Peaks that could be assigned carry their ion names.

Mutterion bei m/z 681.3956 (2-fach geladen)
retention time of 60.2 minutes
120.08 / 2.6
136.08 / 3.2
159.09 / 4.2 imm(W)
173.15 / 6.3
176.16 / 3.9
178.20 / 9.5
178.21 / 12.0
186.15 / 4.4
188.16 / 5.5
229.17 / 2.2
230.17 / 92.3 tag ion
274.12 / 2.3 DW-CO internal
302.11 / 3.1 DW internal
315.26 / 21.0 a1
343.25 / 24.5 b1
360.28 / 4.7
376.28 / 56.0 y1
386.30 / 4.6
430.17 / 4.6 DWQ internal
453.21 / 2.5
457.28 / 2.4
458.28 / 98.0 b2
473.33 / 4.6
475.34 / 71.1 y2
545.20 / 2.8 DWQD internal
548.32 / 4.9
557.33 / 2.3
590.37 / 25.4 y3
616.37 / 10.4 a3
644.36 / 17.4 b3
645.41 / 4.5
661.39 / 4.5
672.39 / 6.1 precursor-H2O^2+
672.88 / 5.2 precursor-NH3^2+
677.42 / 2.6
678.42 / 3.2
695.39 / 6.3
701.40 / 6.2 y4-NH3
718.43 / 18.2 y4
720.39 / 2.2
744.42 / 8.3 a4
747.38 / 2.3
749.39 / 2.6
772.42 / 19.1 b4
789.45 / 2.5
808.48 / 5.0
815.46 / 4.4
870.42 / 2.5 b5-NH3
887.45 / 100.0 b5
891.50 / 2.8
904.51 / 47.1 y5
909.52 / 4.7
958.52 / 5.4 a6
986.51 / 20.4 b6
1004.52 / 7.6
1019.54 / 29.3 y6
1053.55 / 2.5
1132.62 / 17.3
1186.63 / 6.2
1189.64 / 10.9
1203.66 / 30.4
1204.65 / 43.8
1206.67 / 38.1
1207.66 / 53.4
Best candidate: [TMT6plex]-LDWQDVK[TMT6plex]
Reliability: 99%
Mods: a TMT 6/10/11-plex tag on the N-terminus and a TMT 6/10/11-plex tag on K7
Formula: C57[13C]8H102N12[15N]2O17
Precursor mass error: +0.7 ppm
Matched intensity: 68%
Bonds covered: 6 of 6
Taxon: Mus musculus
Observed mass: 1360.777 Da
Residues the ladder does not order: none

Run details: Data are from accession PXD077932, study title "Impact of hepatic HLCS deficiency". Material from Mus musculus was analysed. The sample: run type: fraction series; material: liver; genotype: Hlcs floxed; time: 24 h fasted; tmt mix: eGFP-injected control and iCre-injected Hlcs liver knockout; fraction: 6. The proteins were cleaved with trypsin. Tandem mass spectra were obtained on Orbitrap Fusion Lumos by means of HCD fragmentation.